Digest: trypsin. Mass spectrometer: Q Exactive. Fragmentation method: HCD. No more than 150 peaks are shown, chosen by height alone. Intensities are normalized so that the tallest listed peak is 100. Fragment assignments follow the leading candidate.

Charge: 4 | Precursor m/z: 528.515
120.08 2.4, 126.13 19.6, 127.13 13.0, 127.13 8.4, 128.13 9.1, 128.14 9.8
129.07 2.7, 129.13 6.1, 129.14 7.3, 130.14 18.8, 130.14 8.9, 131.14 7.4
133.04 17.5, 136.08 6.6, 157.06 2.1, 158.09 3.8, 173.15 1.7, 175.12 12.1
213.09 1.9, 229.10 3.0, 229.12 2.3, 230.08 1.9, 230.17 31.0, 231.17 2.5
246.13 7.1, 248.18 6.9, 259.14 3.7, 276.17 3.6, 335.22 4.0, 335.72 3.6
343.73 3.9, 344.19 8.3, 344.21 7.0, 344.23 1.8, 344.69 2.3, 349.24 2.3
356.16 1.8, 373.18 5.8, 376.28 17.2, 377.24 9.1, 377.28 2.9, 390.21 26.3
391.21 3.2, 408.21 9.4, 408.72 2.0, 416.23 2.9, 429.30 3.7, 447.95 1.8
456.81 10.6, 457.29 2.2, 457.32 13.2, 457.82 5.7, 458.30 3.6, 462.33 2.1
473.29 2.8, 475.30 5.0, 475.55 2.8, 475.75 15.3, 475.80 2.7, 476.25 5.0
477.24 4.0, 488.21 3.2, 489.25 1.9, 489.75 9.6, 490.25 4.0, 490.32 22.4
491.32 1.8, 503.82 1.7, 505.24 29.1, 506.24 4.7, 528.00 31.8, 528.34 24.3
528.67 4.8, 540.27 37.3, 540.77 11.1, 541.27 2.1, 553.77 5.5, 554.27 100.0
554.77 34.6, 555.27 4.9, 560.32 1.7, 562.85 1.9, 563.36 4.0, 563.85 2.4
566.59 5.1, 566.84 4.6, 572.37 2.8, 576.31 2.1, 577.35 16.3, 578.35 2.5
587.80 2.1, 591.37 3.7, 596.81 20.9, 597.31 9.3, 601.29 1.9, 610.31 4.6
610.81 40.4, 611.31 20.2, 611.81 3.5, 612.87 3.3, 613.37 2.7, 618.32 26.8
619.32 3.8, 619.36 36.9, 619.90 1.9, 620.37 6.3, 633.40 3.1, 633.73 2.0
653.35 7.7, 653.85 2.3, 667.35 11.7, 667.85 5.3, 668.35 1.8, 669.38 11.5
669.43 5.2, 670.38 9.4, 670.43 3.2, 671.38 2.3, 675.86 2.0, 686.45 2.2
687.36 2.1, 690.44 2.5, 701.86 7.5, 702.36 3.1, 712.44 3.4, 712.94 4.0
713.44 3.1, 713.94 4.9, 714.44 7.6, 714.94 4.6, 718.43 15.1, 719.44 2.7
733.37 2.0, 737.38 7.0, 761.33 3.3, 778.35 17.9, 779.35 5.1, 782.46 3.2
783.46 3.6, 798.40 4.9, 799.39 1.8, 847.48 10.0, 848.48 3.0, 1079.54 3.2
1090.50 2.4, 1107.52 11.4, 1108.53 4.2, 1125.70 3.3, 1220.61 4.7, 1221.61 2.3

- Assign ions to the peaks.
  {"175.12": "y1+ +R", "276.17": "y2+ +T", "390.21": "y3+ +N", "505.24": "y4+ +D", "618.32": "y5+ +L", "778.35": "y6+ +C[Carbamidomethyl]", "416.23": "b2+ +[TMT6plex]-AD", "687.36": "b4+ +RD", "344.19": "b4++", "408.21": "b5++ +Q", "489.75": "b6++ +Y", "1107.52": "b7+ +E", "554.27": "b7++", "1220.61": "b8+ +L", "610.81": "b8++", "667.35": "b9++ +L", "158.09": "y1-NH3+", "259.14": "y2-NH3+", "373.18": "y3-NH3+", "488.21": "y4-NH3+", "601.29": "y5-NH3+", "761.33": "y6-NH3+", "798.40": "b5-NH3+", "1090.50": "b7-NH3+", "1079.54": "a7+", "229.12": "internal-LD", "230.08": "internal-DN", "133.04": "imm C(cam)", "136.08": "imm Y", "230.17": "cleaved tag", "126.13": "reporter", "127.13": "reporter", "127.13": "reporter", "128.13": "reporter", "128.14": "reporter", "129.13": "reporter", "129.14": "reporter", "130.14": "reporter", "130.14": "reporter", "131.14": "reporter", "231.17": "cleaved tag iso1", "344.69": "b4++ iso1", "391.21": "y3+ iso1", "408.72": "b5++ iso1", "490.25": "b6++ iso1", "506.24": "y4+ iso1", "554.77": "b7++ iso1", "555.27": "b7++ iso2", "611.31": "b8++ iso1", "611.81": "b8++ iso2", "619.32": "y5+ iso1", "667.85": "b9++ iso1", "668.35": "b9++ iso2", "779.35": "y6+ iso1", "799.39": "b5-NH3+ iso1", "1108.53": "b7+ iso1", "1221.61": "b8+ iso1"}

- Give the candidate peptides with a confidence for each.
  [TMT6plex]-ADRDQYELLC[Carbamidomethyl]LDNTR
Posterior probability: 99%

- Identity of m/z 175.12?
  You are looking at y1+ at m/z 175.12, which corresponds to the last residue (R), charge 1+.

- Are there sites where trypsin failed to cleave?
  Uncut after R3; total 1.